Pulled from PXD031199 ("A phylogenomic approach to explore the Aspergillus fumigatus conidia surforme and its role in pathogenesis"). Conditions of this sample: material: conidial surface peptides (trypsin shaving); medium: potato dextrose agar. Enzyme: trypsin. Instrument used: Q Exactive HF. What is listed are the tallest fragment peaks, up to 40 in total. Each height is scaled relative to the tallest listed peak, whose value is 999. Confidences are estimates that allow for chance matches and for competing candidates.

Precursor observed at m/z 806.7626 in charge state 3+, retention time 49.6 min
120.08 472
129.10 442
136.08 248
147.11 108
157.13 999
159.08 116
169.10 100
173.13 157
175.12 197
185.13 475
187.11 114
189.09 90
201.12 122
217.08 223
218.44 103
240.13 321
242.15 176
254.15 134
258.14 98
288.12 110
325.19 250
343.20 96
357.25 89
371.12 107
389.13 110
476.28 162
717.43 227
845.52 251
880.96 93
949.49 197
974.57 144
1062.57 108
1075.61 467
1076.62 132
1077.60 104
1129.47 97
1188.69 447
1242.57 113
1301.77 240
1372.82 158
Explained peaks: 175.12 -> y1 | 476.28 -> y4 | 717.43 -> y6 | 845.52 -> y7 | 974.57 -> y8 | 1075.61 -> y9 | 1188.69 -> y10 | 1301.77 -> y11 | 1372.82 -> y12 | 185.13 -> b2 | 242.15 -> b3 | 343.20 -> b4 | 325.19 -> b4-H2O | 157.13 -> a2 | 159.08 -> internal GT | 169.10 -> internal VS-H2O | 173.13 -> internal TV-CO | 187.11 -> internal VS | 189.09 -> internal ST | 201.12 -> internal TV | 217.08 -> internal SE | 240.13 -> internal EK-H2O | 258.14 -> internal EK | 288.12 -> internal SEA | 389.13 -> internal SEGD
Proposed sequence: AIGTVSEGDSEAILTEKQLSTLR - very high, 99%
PTMs: none; Calculated monoisotopic mass: 2417.2649 Da; Matched intensity: 70%; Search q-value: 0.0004; From protein: Uncharacterized protein (AFUA_5G09530, Q4WUS8); Residues: 111-133